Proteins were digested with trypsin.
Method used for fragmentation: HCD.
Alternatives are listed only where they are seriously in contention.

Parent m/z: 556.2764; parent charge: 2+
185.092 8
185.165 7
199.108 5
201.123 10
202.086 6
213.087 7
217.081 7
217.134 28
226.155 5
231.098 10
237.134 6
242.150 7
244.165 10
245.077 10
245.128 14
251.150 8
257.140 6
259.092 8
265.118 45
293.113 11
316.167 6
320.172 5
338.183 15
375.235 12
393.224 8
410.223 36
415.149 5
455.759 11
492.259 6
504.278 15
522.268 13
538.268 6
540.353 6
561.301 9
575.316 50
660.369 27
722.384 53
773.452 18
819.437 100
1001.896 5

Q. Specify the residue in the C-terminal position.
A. Arginine, written R.

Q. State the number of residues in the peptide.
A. It contains 9 residues.

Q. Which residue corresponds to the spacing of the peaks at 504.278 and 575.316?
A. The residue mass of alanine (A) is 71.037, which matches the gap of 71.038.

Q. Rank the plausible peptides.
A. YEPFAESIR
Match confidence: 0.99

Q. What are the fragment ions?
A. 375.235 y3; 504.278 y4; 575.316 y5; 722.384 y6; 819.437 y7; 410.223 y7 2+; 293.113 b2; 265.118 a2; 217.081 ES internal; 217.134 PF-CO internal; 245.128 PF internal; 316.167 PFA internal
Apparently also in the isolation window: SLHLVSEAVR (2+), giving 201.123 b2; 338.183 b3; 561.301 y5; 660.369 y6; 773.452 y7